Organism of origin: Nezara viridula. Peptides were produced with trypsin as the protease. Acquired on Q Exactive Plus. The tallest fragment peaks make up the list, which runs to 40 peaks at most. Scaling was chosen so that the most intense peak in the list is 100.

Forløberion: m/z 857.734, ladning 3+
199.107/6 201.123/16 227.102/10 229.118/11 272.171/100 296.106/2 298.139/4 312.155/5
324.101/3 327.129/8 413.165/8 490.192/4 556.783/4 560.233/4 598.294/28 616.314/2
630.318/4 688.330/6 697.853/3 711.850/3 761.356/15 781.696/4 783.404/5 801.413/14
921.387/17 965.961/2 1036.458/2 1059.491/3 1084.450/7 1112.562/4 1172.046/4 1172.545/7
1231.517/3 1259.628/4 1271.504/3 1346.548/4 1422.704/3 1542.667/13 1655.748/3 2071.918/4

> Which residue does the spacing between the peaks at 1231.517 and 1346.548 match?
A difference of 115.031 is observed; it matches aspartate (D), residue mass 115.027.

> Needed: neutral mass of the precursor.
Mass (neutral) 2570.180 Da, computed as (m/z − 1.00728) × 3.

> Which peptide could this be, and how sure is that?
* VEPEADFKLPVDFYC(+57.02)YPNDPR: very strong, 99%

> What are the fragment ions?
272.171	y2
598.294	y5
921.387	y7
201.123	a2
761.356	y6
1542.667	y12
229.118	b2
227.102	internal-EP
327.129	internal-PND
413.165	internal-PEAD
1172.545	y19++ isotope
1084.450	y8
688.330	internal-PEADFK
199.107	internal-EP-CO
312.155	internal-PVD
298.139	internal-PEA
1172.046	y19++
781.696	y19+++
560.233	internal-PEADF
1346.548	y10
490.192	internal-YPND
1231.517	y9
324.101	internal-YC(+57.02)
1655.748	y13
296.106	internal-YC(+57.02)-CO
965.961	y15++